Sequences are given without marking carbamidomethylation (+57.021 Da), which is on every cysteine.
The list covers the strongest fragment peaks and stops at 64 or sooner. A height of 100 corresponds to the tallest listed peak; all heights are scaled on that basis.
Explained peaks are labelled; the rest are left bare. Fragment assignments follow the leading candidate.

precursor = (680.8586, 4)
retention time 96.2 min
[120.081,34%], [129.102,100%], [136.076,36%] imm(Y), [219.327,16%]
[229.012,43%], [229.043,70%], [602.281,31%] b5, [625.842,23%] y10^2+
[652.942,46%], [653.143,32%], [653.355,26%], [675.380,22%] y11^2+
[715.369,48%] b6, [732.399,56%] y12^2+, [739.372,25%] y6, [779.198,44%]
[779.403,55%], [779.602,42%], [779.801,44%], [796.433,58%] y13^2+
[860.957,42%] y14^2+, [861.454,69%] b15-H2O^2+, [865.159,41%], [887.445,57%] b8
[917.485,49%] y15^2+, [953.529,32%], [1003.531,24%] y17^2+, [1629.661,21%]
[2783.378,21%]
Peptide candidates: {"KSEQEITALEQNVIRLESQVSRY": 0.90}
PTMs: none
Mass error: -3.2 ppm
Bonds covered: 9 of 22
Measured neutral mass: 2719.405 Da
Order taken from the database: K1-E5, T7-A8, I14-E17, S18-Y23

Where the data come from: The sample is from Homo sapiens. Recorded for this sample: material: frontal cortex; clinical group: Alzheimer's disease. Proteins were proteolysed with Lys-N. Instrument: Orbitrap Eclipse, HCD.